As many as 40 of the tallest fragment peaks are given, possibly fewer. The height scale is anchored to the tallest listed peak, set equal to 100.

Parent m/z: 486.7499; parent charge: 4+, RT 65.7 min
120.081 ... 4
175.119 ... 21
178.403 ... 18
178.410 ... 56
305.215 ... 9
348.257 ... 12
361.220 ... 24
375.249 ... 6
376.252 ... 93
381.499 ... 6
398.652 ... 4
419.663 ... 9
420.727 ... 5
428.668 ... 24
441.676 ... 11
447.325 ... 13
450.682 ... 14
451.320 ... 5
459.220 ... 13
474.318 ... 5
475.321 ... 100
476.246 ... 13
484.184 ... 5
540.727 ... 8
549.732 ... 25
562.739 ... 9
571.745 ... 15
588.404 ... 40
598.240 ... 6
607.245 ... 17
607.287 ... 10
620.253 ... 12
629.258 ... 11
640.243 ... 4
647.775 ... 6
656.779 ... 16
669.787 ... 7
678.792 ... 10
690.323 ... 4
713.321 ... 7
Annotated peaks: y1 175.12, y3 361.22, y4 476.25, y5 607.29, y10^2 571.75, y11^2 629.26, y12^2 678.79, b1 376.25, b2 475.32, b3 588.40, y4-NH3 459.22, y6-H2O 690.32, y10-H2O^2 562.74, y11-H2O^2 620.25, y12-H2O^2 669.79, a1 348.26, a2 447.33, intact tag 305.22
Leading candidate: [+304.2071]-AVLVDLEPGTMDSVR, carrying a calcium ion in place of two protons (+37.947 Da) at an undetermined site 90%
Neutral mass: 1942.970 Da

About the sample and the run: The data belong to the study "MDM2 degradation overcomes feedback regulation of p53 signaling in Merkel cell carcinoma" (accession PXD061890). organism=Homo sapiens. The protease used was trypsin. Recorded with HCD fragmentation (instrument: Orbitrap Fusion Lumos).